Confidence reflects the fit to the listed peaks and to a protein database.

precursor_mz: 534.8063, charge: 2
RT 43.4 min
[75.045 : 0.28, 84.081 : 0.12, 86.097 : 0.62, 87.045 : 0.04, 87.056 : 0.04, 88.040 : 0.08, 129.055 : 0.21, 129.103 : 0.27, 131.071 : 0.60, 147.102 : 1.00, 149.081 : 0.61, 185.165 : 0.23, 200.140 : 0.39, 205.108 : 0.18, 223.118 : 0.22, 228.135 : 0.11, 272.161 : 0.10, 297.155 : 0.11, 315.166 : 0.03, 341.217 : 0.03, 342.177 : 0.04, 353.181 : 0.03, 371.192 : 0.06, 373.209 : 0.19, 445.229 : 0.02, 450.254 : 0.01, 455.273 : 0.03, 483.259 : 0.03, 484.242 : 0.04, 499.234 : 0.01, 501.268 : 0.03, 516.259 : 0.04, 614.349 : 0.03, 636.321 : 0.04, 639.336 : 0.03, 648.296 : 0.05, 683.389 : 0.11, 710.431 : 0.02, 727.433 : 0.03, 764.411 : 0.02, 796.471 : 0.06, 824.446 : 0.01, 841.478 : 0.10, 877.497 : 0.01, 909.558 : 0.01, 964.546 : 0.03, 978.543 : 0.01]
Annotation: y3 +PEK 373.209, y4 +Q 501.268, y5 +I 614.349, y6 +L 727.433, y7 +N 841.478, b2 +NI 228.135, b3 +N 342.177, y1-H2O 129.103, y4-H2O 483.259, y4-NH3 484.242, y7-NH3 824.446, a1 87.056, a2 200.140, int. INL 341.217, immonium K-NH3 84.081, immonium L/I 86.097
Sequences that fit:
  NINLIQPEK	0.99
Chemical formula: C47H81N13O15; Explained intensity: 33%; Bonds covered: 5 of 8; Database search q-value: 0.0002; Neutral mass: 1067.598 Da; Stretches of unproven order: N1-I2, P7-K9

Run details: The sample was obtained from Plasmodium falciparum 3D7. The study identifies proteins associated with var virulence gene regulatory elements in Plasmodium falciparum by targeting a tagged, catalytically inactive Cas9 to var promoters or introns, cross-linking, and immunoprecipitating chromatin for label-free proteomics. A non-targeted dCas9 strain served as background control, with replicate immunoprecipitations per strain. Recorded for this sample: strain: 3D7. Proteins were cut into peptides with trypsin. Instrument: Q Exactive HF-X (fragmentation by HCD).